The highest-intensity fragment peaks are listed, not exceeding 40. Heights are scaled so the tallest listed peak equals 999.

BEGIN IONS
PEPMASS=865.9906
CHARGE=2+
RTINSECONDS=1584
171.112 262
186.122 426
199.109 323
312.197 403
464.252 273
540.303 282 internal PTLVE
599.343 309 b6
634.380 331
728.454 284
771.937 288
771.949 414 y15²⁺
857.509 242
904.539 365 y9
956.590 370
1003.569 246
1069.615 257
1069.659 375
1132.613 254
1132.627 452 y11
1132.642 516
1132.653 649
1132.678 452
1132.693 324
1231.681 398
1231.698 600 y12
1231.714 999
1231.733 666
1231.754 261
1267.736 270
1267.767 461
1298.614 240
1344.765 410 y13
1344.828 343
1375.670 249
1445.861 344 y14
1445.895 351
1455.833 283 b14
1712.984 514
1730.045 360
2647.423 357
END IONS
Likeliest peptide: STPTLVEVSRSLGKVGT (fairly high)
Modified residues: none
Chemical formula: C74H131N21O26
Calculated monoisotopic mass: 1729.9574 Da
Precursor error: +5.3 ppm
Cleavages seen: 7 of 16
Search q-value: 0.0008
Protein's organism: Bos taurus

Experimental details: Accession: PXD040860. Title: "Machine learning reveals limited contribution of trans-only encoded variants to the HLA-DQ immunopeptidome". In terms of species, the sample is from Homo sapiens. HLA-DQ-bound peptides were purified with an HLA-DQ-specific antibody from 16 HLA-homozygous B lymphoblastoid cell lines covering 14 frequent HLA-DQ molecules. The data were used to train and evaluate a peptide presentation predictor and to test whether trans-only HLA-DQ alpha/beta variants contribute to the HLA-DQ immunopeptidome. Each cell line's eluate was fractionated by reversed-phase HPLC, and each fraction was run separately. Enzyme: none (no digestion step). Spectra were acquired on TripleTOF 5600.